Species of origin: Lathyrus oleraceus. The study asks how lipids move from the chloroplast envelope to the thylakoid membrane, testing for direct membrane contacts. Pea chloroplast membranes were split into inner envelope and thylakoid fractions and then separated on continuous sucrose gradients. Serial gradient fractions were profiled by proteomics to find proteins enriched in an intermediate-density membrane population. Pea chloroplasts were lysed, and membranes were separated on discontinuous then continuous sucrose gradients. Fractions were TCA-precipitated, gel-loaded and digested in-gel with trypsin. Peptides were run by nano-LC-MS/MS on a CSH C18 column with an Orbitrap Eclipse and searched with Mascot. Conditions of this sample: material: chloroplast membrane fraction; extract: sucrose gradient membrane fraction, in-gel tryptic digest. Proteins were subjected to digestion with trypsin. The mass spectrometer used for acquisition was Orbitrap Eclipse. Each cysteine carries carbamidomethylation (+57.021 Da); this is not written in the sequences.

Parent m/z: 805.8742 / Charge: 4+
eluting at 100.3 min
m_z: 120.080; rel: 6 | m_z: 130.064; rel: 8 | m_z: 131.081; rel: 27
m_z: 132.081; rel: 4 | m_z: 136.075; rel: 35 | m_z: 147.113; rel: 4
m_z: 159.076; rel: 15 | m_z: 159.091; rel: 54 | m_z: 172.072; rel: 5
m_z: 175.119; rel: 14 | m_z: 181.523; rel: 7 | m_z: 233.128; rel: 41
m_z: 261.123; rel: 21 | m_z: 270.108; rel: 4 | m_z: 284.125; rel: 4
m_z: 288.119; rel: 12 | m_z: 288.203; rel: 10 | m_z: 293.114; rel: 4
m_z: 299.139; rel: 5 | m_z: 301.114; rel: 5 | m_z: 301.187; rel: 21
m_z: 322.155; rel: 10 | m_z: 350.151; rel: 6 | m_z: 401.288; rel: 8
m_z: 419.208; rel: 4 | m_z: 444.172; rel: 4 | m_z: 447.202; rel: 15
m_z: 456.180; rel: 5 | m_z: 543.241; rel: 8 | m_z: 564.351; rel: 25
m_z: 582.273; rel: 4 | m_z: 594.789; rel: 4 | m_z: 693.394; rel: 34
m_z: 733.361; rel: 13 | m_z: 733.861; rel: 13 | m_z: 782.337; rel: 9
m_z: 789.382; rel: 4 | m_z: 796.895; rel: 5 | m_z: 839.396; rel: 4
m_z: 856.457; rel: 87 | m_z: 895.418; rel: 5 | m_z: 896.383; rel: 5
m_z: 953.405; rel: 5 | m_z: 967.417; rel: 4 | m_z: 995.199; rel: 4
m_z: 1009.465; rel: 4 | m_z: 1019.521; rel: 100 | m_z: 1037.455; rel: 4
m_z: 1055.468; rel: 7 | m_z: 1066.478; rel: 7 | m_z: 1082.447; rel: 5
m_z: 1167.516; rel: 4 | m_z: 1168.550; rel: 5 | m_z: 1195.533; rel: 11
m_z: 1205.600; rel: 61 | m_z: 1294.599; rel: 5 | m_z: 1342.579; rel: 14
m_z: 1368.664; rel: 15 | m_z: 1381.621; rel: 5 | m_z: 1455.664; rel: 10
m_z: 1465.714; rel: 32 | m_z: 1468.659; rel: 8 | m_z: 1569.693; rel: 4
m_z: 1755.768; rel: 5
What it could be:
#1 SAESSVLDAHTDEINGEPYWYYEYLIR, secure
Precursor error: +0.1 ppm | Backbone bonds with an ion: 15 of 26 | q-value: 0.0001 | Taxon: Pisum sativum | Precursor neutral mass: 3219.468 Da
Peak identities: a(2) at 131.081; immonium Y at 136.075; b(2) at 159.076; immonium W at 159.091; NG internal at 172.072; y(1) at 175.119; PY-28 internal at 233.128; PY internal at 261.123; b(3)-18 at 270.108; GEP internal at 284.125; b(3) at 288.119; y(2) at 288.203; YE internal at 293.114; NGE internal at 301.114; YW-28 internal at 322.155; YW internal at 350.151; y(3) at 401.288; b(5)-18 at 444.172; PYW internal at 447.202; YYE internal at 456.180; b(6)-18 at 543.241; y(4) at 564.351; y(8)-17(2+) at 594.789; y(5) at 693.394; y(10)(2+) at 733.361; y(10)(2+) isotope at 733.861; y(6) at 856.457; y(7) at 1019.521; b(12)-18 at 1195.533; y(8) at 1205.600; b(13) at 1342.579; y(9) at 1368.664; b(14) at 1455.664; y(10) at 1465.714; b(15) at 1569.693; b(17) at 1755.768